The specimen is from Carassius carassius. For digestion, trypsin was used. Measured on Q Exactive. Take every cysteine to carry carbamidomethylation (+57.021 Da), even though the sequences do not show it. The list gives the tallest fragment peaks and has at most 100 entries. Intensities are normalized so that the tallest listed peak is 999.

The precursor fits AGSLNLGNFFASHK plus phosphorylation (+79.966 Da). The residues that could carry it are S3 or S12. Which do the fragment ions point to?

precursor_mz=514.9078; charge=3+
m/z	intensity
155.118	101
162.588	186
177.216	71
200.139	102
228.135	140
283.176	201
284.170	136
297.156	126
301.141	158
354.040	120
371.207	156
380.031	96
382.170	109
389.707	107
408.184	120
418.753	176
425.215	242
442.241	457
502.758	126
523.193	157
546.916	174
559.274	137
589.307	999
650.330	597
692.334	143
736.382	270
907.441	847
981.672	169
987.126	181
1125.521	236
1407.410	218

y4 at 442.241, y5 at 589.307 and y8 at 907.441 will fit S3 but will not fit S12. Modified at S3: AGS[Phospho]LNLGNFFASHK.

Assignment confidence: 0.99
Fragment ions:
- y5, 589.307
- y8, 907.441
- y4, 442.241
- y6, 736.382
- b5-H3PO4, 425.215
- b5, 523.193
- y3, 371.207
- internal LN, 228.135
- y10-NH3(2+), 559.274
- y2, 284.170
- internal LN-CO, 200.139